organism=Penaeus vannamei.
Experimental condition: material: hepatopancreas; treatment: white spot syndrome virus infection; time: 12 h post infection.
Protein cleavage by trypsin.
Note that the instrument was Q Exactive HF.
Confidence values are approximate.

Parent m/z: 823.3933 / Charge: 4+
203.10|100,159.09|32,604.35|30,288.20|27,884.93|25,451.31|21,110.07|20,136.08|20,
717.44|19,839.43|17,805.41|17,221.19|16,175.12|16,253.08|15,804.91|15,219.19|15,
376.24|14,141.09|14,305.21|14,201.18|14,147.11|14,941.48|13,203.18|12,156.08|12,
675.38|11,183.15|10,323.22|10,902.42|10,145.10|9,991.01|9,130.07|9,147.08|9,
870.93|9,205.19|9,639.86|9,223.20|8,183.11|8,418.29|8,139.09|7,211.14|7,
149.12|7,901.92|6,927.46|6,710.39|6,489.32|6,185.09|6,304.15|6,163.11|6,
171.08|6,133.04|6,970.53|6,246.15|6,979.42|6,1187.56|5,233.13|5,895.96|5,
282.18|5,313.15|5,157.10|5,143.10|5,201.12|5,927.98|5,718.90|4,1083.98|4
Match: [iTRAQ8plex]-AIDIPAQGHAASGDC[Carbamidomethyl]IVSGWGTTSEGGSTPS, probability 90%
Modifications: an iTRAQ 8-plex tag on the N-terminus and carbamidomethylation on C15
Chemical formula: C131[13C]7H216N39[15N]O51S
Calculated mass: 3289.5464 Da
Precursor error: -0.7 ppm
Matched intensity: 47%
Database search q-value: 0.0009
Residues whose order the peaks leave open: P5-A10, G13-D14, S18-S28, P30-S31
Labelled peaks:
y2: 203.10
y3: 304.15
b1: 376.24
b2: 489.32
b3: 604.35
b4: 717.44
b10++: 639.86
b11++: 675.38
b12++: 718.90
b14++: 804.91
b15++: 884.93
b16++: 941.48
b17++: 991.01
y2-H2O: 185.09
b12-NH3++: 710.39
IP-CO internal: 183.15
IP internal: 211.14
IPA internal: 282.18
immonium H: 110.07
immonium C(cam): 133.04
immonium W: 159.09
b14++ iso1: 805.41